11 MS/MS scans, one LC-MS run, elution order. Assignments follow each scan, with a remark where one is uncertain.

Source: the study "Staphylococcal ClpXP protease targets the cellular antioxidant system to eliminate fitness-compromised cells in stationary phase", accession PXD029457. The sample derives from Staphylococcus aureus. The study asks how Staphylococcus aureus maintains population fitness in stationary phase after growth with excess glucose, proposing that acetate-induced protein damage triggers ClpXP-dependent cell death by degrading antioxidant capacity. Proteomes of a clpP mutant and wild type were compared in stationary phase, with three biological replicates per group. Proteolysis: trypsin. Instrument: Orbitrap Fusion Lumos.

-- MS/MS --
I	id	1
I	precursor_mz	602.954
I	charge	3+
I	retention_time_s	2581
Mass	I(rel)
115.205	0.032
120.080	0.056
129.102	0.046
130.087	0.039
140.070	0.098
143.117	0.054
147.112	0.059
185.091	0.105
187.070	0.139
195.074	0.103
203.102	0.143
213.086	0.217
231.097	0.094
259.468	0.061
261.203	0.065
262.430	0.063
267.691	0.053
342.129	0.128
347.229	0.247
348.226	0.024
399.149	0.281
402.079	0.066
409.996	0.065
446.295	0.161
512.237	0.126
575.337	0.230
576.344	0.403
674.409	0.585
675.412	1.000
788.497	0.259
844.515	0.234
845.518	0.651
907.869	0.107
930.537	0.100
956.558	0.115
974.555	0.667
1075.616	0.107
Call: no reliable match
Several fragments fit a peptide of similar m/z: ETEGIVEVSIK, 2+, precursor 602.33. Ions: y1 147.112, b2 231.097, y3 347.229, y4 446.295, y5 575.337, y6 674.409, y8 844.515

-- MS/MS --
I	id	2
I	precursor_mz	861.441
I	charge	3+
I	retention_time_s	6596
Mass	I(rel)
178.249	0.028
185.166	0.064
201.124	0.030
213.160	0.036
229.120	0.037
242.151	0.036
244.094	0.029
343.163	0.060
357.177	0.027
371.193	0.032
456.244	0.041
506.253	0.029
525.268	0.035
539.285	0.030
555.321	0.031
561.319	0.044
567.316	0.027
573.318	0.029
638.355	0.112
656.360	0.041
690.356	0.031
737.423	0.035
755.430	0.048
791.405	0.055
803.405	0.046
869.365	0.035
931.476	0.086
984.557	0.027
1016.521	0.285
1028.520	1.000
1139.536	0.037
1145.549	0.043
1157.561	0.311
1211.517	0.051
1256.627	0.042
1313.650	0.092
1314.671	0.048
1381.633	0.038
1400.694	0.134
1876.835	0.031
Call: none found

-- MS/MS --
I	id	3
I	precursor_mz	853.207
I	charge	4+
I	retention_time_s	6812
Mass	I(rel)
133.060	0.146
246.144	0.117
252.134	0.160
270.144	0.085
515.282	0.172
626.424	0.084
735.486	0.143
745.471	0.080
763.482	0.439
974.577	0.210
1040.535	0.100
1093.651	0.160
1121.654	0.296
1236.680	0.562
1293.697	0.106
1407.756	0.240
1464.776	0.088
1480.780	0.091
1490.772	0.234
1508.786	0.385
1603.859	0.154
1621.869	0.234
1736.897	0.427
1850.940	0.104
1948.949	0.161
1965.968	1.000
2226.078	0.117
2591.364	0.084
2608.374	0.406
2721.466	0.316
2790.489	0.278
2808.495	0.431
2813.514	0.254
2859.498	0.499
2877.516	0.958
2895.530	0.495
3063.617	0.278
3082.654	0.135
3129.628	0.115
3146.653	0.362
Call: unknown

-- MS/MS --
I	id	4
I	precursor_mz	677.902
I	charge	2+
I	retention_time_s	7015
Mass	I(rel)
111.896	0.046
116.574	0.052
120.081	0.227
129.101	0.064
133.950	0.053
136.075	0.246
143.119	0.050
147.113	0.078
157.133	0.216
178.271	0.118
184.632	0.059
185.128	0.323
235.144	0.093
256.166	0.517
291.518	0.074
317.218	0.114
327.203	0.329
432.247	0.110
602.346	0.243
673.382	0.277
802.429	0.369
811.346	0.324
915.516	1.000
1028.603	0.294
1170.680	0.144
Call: ALAAILEAGLDGIK (confidence 0.99)
Labelled peaks: [(129.101, "y1-H2O"), (147.113, "y1"), (157.133, "a2"), (185.128, "b2"), (256.166, "b3"), (317.218, "y3"), (327.203, "b4"), (432.247, "y4"), (602.346, "y6"), (673.382, "y7"), (802.429, "y8"), (915.516, "y9"), (1028.603, "y10"), (1170.680, "y12")]

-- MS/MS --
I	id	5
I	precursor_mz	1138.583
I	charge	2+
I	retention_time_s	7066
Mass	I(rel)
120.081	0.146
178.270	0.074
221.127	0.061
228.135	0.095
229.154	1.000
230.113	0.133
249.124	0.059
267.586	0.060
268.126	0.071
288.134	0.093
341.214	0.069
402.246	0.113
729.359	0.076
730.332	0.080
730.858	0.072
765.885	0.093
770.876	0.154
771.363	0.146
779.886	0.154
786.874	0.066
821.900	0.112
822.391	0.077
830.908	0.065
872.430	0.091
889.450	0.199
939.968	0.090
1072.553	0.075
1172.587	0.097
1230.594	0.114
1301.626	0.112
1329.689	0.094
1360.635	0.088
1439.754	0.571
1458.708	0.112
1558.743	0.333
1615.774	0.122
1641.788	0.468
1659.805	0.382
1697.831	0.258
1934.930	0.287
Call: no reliable match

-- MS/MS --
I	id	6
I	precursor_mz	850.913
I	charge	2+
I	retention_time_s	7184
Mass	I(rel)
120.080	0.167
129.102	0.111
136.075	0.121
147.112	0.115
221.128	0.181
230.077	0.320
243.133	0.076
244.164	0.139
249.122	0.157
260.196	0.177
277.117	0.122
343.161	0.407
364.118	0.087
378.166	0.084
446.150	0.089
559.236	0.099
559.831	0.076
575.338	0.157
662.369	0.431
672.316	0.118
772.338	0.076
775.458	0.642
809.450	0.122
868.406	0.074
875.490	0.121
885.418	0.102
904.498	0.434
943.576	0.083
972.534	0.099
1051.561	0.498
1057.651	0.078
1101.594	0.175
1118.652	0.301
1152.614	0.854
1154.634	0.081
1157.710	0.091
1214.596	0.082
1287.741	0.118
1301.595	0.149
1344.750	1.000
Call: not identified

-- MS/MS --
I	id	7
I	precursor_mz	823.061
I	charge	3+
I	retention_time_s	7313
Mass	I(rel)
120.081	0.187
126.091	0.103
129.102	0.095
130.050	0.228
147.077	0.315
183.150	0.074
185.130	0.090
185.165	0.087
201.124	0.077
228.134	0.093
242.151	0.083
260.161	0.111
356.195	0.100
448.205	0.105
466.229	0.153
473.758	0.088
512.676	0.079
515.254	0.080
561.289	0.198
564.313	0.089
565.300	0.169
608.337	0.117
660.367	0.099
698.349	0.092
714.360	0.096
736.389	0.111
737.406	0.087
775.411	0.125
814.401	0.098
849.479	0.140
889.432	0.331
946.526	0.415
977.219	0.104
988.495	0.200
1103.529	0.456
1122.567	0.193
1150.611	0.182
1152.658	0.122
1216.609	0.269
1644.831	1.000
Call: unassigned
Several fragments fit a peptide of similar m/z: QPSVAVIATGSELLDVNDVLEDGK, 3+, precursor 823.76. Ions: y4 448.205, y5 561.289, y8 889.432, y9 988.495, y10 1103.529, y11 1216.609

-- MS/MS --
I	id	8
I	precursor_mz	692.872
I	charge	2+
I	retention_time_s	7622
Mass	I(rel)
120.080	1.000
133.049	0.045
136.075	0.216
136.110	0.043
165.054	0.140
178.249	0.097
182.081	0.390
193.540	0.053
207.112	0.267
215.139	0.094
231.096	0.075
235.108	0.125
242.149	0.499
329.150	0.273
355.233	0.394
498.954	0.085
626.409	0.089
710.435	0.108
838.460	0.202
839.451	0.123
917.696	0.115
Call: not identified

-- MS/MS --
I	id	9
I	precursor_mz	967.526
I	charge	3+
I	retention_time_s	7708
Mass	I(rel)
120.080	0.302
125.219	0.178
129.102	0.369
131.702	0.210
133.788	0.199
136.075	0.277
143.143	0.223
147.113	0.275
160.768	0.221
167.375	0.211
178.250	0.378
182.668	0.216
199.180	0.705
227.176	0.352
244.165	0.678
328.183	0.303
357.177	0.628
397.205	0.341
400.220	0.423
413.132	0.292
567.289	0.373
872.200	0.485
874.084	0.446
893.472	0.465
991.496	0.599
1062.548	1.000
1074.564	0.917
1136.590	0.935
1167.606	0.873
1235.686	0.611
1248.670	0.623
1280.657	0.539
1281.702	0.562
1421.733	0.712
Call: unknown

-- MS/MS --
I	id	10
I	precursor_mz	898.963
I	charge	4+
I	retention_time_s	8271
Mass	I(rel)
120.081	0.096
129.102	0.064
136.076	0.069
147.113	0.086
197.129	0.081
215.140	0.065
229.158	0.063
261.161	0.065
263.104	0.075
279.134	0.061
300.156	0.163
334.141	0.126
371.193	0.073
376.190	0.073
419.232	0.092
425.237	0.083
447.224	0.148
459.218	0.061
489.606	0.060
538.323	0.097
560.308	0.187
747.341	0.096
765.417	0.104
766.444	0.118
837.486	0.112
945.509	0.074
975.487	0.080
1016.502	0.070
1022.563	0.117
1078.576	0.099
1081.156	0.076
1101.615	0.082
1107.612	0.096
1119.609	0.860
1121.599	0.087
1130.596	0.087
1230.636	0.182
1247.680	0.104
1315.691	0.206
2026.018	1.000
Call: unassigned

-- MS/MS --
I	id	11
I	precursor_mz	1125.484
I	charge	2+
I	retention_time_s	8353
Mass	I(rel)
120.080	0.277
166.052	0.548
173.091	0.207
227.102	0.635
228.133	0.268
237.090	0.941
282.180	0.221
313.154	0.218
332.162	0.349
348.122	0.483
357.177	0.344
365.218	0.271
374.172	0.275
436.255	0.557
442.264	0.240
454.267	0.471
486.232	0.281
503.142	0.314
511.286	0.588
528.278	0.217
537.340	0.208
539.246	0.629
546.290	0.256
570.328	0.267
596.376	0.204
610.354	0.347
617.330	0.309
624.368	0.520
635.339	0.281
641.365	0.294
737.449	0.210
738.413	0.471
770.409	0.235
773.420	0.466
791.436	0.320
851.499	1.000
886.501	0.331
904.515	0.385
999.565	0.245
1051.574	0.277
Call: none found